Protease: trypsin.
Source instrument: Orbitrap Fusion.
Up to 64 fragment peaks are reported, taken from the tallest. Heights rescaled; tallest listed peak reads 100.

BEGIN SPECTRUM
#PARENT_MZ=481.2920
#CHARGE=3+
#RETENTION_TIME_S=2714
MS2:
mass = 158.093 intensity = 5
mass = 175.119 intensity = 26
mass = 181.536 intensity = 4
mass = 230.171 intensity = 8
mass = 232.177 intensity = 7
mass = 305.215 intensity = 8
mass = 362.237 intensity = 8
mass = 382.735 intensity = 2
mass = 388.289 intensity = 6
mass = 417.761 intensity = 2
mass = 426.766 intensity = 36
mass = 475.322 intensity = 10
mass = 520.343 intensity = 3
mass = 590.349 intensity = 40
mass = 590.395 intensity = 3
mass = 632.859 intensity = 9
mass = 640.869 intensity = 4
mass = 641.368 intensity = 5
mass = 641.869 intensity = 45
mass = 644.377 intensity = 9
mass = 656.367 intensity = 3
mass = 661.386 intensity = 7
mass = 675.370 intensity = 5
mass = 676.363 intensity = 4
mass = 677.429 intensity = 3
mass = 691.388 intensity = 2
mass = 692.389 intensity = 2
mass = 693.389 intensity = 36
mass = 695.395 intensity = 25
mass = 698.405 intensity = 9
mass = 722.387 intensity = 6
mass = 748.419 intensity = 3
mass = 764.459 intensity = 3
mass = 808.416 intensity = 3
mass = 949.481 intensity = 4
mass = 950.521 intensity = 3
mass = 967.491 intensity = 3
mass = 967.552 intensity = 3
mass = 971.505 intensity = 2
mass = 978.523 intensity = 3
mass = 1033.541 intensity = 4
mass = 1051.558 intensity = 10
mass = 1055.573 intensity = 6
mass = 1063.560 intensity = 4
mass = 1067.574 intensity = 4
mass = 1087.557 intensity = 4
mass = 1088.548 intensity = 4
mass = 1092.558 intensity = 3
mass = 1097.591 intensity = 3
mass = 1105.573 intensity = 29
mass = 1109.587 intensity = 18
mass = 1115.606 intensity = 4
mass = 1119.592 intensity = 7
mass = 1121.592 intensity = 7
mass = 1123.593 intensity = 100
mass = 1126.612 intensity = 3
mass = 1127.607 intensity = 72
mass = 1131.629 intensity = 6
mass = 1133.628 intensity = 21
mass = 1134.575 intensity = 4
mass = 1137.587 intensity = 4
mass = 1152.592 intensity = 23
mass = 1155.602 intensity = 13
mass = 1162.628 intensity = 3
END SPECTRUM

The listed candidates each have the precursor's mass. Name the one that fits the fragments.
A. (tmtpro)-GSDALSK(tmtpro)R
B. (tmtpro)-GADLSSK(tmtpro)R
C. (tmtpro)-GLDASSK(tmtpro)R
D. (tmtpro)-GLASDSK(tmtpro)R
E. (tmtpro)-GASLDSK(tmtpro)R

Answer: C
Matched b and y ions stand at 3 for A, 4 for B, 8 for C, 5 for D and 3 for E.

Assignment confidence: 0.99
Interpreted peaks:
y1-17 158.09
y1 175.12
cleaved tag 305.22
b1 362.24
y4-17^2 382.74
y5-18^2 417.76
y5^2 426.77
b2 475.32
b3 590.35
y2-17 590.40
b4 661.39
y3-17 677.43
b5 748.42
y4-17 764.46
y6-17 950.52
y6 967.55